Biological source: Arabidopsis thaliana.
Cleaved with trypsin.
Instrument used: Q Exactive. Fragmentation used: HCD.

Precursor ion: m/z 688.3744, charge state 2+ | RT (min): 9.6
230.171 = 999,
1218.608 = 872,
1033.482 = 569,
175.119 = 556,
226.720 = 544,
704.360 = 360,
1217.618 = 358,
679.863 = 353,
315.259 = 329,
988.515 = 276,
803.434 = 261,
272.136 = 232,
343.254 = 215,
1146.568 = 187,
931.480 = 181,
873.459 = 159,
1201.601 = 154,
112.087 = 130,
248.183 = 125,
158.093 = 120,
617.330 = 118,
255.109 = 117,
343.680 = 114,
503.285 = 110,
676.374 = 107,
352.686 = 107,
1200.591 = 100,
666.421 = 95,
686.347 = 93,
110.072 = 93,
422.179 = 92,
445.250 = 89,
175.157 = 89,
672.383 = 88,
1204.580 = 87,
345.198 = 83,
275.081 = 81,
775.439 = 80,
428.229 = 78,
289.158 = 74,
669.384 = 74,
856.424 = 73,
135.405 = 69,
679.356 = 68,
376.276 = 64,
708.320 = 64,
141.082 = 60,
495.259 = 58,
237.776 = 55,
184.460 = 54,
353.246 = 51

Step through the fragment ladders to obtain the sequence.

Precursor (2+) at m/z 688.3744: neutral mass 1374.734 Da.

Beginning at water plus a proton (19.018), read the y ions from the C-terminus:
y1 175.119: +156.101 = R
y2 289.158: +114.039 = N
y 445.250: +156.092 = a gap consistent with R, or G + V
y 672.383: +227.133 = a gap consistent with A + R, or L/I + N, or Q + V
y 873.459: +201.076 = a gap consistent with N + S
y 1033.482: +160.023 = C(+57.02)
From: last y ion; to: whole peptide (MH+); difference: 342.26 = L/I with the terminal +229.16

b ions, from the N-terminus, starting at a proton (1.007):
b1 343.254: +342.247 = L/I with the terminal +229.16
b2 503.285: +160.031 = C(+57.02)
b3 617.330: +114.045 = N
b4 704.360: +87.030 = S
b5 803.434: +99.074 = V
b6 931.480: +128.046 = Q
b7 988.515: +57.035 = G
Beyond the last b ion, up to the whole peptide (MH+, less water): 369.22 = a gap, left open

b 988.515 plus y 289.158 differs from the neutral mass plus two protons by 99.08 = V

The peptide matched here is [TMT6plex]-IC[Carbamidomethyl]NSVQGVNR; its mass is calculated as 1374.724 Da. Telling L from I takes more than these masses.

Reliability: 0.99
Assignments:
112.09 → imm R-NH3
158.09 → y1-NH3
175.12 → y1
230.17 → whole tag
272.14 → y2-NH3
275.08 → C[Carbamidomethyl]N internal
289.16 → y2
315.26 → a1
343.25 → b1
428.23 → y4-NH3
445.25 → y4
503.29 → b2
617.33 → b3
672.38 → y6
676.37 → a4
679.36 → parent-H2O²⁺
679.86 → parent-NH3²⁺
686.35 → b4-H2O
704.36 → b4
775.44 → a5
803.43 → b5
856.42 → y8-NH3
873.46 → y8
931.48 → b6
988.52 → b7
1033.48 → y9
1201.60 → b9